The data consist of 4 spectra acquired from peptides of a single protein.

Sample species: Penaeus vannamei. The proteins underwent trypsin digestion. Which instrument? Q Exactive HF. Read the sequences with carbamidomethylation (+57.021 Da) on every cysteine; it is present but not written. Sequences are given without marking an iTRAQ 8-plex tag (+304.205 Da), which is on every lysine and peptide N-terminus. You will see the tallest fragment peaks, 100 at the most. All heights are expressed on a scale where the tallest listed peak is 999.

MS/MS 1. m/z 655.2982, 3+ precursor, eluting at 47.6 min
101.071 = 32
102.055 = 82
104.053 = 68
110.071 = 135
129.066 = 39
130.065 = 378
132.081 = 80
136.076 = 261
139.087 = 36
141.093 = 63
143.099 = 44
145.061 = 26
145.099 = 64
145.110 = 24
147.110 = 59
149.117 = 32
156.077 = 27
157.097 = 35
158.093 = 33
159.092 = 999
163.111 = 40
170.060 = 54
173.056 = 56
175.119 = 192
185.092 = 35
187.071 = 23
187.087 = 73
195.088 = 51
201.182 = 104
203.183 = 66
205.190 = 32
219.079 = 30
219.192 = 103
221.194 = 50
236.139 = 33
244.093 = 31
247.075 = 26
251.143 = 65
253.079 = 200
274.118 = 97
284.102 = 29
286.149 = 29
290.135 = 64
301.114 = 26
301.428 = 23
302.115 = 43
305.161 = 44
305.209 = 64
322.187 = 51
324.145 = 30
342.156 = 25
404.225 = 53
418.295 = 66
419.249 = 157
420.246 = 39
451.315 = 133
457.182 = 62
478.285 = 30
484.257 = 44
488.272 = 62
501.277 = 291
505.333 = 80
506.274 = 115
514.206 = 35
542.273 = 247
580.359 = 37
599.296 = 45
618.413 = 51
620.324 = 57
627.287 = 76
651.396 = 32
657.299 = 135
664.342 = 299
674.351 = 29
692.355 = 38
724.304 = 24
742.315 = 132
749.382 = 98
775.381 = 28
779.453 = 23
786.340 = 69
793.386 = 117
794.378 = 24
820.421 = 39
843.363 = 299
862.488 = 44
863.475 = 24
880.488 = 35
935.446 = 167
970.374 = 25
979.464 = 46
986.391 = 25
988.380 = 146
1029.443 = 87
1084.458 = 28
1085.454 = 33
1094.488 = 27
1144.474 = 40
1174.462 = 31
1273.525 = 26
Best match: NSWGADWGEDGYFR (confidence 0.99)
Fragment annotation: 102.055 Imm-E | 136.076 Imm-Y | 158.093 y1-NH3 | 159.092 Imm-W | 175.119 y1 | 244.093 GAD internal | 305.161 y2-NH3 | 322.187 y2 | 419.249 b1 | 478.285 a2 | 488.272 b2-H2O | 542.273 y4 | 657.299 y5 | 674.351 b3-H2O | 692.355 b3 | 749.382 b4 | 786.340 y6 | 820.421 b5 | 843.363 y7 | 935.446 b6 | 1029.443 y8 | 1144.474 y9

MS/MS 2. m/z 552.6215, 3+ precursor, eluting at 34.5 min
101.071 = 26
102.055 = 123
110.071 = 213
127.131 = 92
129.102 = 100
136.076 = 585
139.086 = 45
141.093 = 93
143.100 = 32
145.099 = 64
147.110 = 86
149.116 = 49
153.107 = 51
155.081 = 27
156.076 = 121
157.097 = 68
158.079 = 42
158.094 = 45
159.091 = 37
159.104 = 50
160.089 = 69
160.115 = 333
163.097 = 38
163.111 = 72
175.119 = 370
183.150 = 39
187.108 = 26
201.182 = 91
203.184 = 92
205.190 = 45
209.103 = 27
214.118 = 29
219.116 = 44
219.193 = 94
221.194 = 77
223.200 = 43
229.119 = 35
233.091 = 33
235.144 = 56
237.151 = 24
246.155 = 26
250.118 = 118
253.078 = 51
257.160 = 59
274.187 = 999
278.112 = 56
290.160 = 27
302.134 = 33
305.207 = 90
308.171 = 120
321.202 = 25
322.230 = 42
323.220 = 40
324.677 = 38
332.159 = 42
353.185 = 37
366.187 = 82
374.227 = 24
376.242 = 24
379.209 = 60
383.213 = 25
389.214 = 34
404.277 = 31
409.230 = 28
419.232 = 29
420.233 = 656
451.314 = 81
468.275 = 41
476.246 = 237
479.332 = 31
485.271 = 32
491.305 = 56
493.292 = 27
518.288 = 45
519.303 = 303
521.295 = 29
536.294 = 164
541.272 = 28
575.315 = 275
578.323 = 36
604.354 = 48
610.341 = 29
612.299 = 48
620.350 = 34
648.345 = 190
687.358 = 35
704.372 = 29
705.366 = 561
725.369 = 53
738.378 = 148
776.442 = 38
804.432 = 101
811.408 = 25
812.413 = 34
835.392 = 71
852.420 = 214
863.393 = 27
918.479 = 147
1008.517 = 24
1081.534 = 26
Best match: DVEGVNYVSDVR (confidence 0.99)
Fragment annotation: 102.055 Imm-E | 129.102 GV-CO internal | 136.076 Imm-Y | 157.097 GV internal | 158.094 y1-NH3 | 175.119 y1 | 187.108 VS internal | 214.118 VN internal | 229.119 VE internal | 250.118 NY-CO internal | 257.160 y2-NH3 | 274.187 y2 | 278.112 NY internal | 302.134 VSD internal | 389.214 y3 | 420.233 b1 | 476.246 y4 | 491.305 a2 | 519.303 b2 | 575.315 y5 | 620.350 a3 | 648.345 b3 | 687.358 b4-H2O | 705.366 b4 | 738.378 y6 | 776.442 a5 | 804.432 b5 | 835.392 y7-NH3 | 852.420 y7 | 918.479 b6 | 1008.517 y9 | 1081.534 b7

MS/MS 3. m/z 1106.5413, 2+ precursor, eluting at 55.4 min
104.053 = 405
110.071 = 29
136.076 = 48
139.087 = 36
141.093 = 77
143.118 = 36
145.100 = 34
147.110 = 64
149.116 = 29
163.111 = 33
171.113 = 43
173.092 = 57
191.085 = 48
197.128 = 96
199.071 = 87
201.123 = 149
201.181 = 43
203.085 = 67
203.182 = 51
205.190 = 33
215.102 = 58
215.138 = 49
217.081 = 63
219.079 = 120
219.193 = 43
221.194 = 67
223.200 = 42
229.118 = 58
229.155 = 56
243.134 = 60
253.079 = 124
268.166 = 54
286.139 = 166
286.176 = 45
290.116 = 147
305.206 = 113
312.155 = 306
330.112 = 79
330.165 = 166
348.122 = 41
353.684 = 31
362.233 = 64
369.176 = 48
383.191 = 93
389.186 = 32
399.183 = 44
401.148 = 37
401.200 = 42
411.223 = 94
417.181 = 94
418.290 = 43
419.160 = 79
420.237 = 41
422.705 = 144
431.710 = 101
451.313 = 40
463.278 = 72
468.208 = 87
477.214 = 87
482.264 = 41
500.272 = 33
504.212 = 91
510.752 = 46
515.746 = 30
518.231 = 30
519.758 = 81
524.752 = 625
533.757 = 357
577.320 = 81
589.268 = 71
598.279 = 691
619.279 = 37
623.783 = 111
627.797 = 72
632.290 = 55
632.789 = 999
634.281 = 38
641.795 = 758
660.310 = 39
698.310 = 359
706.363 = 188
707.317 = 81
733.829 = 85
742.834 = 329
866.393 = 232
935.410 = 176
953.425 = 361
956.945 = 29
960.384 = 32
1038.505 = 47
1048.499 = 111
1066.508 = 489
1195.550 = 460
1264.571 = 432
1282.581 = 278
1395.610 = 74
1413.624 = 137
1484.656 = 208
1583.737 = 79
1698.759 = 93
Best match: GTNECSIESMAVDITAIP (confidence 0.99)
Fragment annotation: 104.053 Imm-M | 229.155 y2 | 268.166 ITA-H2O internal | 286.139 AVD internal | 286.176 ITA internal | 290.116 SMA internal | 312.155 SIE-H2O internal | 330.112 ESM-H2O internal | 330.165 SIE internal | 348.122 ESM internal | 362.233 b1 | 389.186 SMAV internal | 401.200 DITA internal | 417.181 MAVD internal | 419.160 ESMA internal | 463.278 b2 | 577.320 b3 | 706.363 b4 | 866.393 b5 | 935.410 b6-H2O | 953.425 b6 | 1048.499 b7-H2O | 1066.508 b7 | 1195.550 b8 | 1264.571 b9-H2O | 1282.581 b9 | 1395.610 b10-H2O | 1413.624 b10 | 1484.656 b11 | 1583.737 b12 | 1698.759 b13

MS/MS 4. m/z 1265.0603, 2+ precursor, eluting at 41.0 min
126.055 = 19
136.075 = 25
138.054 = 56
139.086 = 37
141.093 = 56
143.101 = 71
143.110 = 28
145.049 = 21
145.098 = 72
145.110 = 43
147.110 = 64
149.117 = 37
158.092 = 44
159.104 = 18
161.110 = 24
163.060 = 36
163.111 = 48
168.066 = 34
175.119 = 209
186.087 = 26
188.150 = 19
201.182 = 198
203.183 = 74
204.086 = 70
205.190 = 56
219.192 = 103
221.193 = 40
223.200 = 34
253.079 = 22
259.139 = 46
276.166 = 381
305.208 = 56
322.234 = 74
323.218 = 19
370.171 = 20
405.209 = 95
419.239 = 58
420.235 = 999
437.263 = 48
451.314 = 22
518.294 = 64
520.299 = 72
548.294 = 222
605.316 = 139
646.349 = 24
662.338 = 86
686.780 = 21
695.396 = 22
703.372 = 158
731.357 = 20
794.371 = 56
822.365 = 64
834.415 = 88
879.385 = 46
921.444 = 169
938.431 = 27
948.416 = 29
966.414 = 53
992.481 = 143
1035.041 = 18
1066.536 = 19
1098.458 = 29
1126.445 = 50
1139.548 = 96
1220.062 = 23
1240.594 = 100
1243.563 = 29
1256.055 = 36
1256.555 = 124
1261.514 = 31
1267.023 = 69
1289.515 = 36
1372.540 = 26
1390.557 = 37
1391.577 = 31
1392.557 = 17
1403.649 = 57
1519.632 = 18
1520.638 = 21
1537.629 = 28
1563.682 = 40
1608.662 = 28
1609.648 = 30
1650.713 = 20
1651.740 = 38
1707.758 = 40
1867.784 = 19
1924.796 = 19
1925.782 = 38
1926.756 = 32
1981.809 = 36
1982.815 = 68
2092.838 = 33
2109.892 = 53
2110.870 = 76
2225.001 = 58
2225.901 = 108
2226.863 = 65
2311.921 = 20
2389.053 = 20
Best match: DQGGCGSCYTFASMGQIETR (confidence 0.99)
Fragment annotation: 136.075 Imm-Y | 158.092 y1-NH3 | 175.119 y1 | 186.087 QG internal | 259.139 y2-NH3 | 276.166 y2 | 405.209 y3 | 420.235 b1 | 518.294 y4 | 520.299 a2 | 548.294 b2 | 605.316 b3 | 646.349 y5 | 662.338 b4 | 703.372 y6 | 794.371 a5 | 822.365 b5 | 834.415 y7 | 879.385 b6 | 921.444 y8 | 938.431 a7 | 948.416 b7-H2O | 966.414 b7 | 992.481 y9 | 1098.458 a8 | 1126.445 b8 | 1139.548 y10 | 1240.594 y11 | 1256.055 parent-H2O²⁺ | 1256.555 parent-NH3²⁺ | 1261.514 a9 | 1289.515 b9 | 1372.540 b10-H2O | 1390.557 b10 | 1403.649 y12 | 1519.632 b11-H2O | 1520.638 b11-H2O isotope | 1537.629 b11 | 1563.682 y13 | 1608.662 b12 | 1650.713 y14 | 1707.758 y15 | 1867.784 y16 | 1924.796 y17 | 1981.809 y18 | 1982.815 y18 isotope | 2092.838 y19-NH3 | 2109.892 y19

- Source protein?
  Dipeptidyl peptidase 1 (C7M84_019188, A0A423SFG7).

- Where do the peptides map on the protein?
  DVEGVNYVSDVR (228-239), DQGGCGSCYTFASMGQIETR (240-259), NSWGADWGEDGYFR (416-429), GTNECSIESMAVDITAIP (433-450).

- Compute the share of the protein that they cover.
  In residues: 64 of 450, or 14%.